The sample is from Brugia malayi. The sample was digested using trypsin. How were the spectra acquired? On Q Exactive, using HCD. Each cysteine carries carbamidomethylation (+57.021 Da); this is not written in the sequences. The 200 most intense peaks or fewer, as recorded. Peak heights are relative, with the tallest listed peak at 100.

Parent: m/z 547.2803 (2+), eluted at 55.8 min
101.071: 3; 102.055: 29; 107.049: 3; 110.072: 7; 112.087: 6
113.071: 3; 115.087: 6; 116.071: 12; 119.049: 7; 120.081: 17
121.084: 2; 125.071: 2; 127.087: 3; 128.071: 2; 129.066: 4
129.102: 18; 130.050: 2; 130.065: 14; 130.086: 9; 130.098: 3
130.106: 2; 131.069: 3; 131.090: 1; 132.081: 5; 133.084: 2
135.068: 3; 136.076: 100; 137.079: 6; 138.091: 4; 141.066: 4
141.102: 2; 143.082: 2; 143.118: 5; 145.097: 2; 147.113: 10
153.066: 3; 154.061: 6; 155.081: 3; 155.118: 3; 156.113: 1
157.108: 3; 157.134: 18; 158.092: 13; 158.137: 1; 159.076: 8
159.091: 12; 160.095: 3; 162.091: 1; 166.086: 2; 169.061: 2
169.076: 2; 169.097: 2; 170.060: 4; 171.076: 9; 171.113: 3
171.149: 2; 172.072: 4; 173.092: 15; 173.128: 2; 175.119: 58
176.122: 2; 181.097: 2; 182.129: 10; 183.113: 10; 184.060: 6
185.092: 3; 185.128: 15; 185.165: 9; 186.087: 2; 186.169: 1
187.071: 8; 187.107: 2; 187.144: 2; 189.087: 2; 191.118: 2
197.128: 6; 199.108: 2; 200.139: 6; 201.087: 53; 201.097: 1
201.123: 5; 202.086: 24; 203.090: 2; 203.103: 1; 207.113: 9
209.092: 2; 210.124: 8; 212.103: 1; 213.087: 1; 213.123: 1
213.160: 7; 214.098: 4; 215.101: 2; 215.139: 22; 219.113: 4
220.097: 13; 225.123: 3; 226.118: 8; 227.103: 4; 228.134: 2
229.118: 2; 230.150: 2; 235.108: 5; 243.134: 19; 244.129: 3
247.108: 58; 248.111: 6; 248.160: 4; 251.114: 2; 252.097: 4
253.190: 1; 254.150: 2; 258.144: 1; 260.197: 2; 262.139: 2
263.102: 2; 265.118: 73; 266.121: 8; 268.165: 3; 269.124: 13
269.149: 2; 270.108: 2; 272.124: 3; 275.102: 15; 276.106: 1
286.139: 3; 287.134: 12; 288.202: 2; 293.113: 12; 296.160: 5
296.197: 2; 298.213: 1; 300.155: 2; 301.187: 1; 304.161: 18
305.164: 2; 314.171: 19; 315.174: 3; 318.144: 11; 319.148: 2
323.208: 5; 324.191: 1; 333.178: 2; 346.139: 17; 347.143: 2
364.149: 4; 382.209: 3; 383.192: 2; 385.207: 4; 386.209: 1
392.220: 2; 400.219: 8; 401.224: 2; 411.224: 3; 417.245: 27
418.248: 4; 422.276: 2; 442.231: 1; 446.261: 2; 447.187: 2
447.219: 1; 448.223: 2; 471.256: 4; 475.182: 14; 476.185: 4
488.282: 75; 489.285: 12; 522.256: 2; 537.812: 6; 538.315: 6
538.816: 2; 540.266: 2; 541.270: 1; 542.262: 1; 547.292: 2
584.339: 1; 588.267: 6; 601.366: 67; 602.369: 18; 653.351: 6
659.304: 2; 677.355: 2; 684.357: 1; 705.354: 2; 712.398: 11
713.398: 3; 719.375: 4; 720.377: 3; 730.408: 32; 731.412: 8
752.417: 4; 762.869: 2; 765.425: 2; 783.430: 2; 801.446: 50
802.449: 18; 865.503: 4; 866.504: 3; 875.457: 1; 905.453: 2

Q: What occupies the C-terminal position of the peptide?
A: R, that is, arginine.

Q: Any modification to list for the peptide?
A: No, none.

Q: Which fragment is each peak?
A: 175.119 (y1+ +R); 304.161 (y2+ +E); 417.245 (y3+ +L); 488.282 (y4+ +A); 601.366 (y5+ +L); 301.187 (y5++); 730.408 (y6+ +E); 801.446 (y7+ +A); 293.113 (b2+ +EY); 364.149 (b3+ +A); 157.108 (y1-H2O+); 158.092 (y1-NH3+); 287.134 (y2-NH3+); 400.219 (y3-NH3+); 471.256 (y4-NH3+); 584.339 (y5-NH3+); 712.398 (y6-H2O+); 783.430 (y7-H2O+); 392.220 (y7-H2O++); 275.102 (b2-H2O+); 346.139 (b3-H2O+); 475.182 (b4-H2O+); 588.267 (b5-H2O+); 659.304 (b6-H2O+); 102.055 (a1+); 265.118 (a2+); 157.134 (int. LA-CO); 173.092 (int. AE-CO); 185.128 (int. LA); 201.087 (int. AE); 207.113 (int. YA-CO); 215.139 (int. EL-CO); 225.123 (int. EL-H2O); 235.108 (int. YA); 243.134 (int. EL); 296.160 (int. AEL-H2O); 298.213 (int. LAL); 314.171 (int. AEL); 385.207 (int. AELA); 112.087 (immonium R-NH3); 136.076 (immonium Y); 137.079 (immonium Y isotope); 158.137 (int. LA-CO isotope); 176.122 (y1+ isotope); 266.121 (a2+ isotope); 276.106 (b2-H2O+ isotope); 305.164 (y2+ isotope); 315.174 (int. AEL isotope); 347.143 (b3-H2O+ isotope); 386.209 (int. AELA isotope); 401.224 (y3-NH3+ isotope); 418.248 (y3+ isotope); 476.185 (b4-H2O+ isotope); 489.285 (y4+ isotope); 602.369 (y5+ isotope); 713.398 (y6-H2O+ isotope); 731.412 (y6+ isotope); 802.449 (y7+ isotope)

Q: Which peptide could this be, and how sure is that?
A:
- EYAELALER, 0.99

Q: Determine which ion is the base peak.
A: m/z 136.076 represents immonium Y, namely the immonium ion of tyrosine.

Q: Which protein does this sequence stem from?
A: Bm7103 (Bma-hrpf-2.1, A0A0I9N7L0), residues 139 to 147.

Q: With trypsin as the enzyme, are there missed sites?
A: No missed cleavages.

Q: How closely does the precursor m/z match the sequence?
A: The m/z calculates to 547.2798, so the error is +0.8 ppm.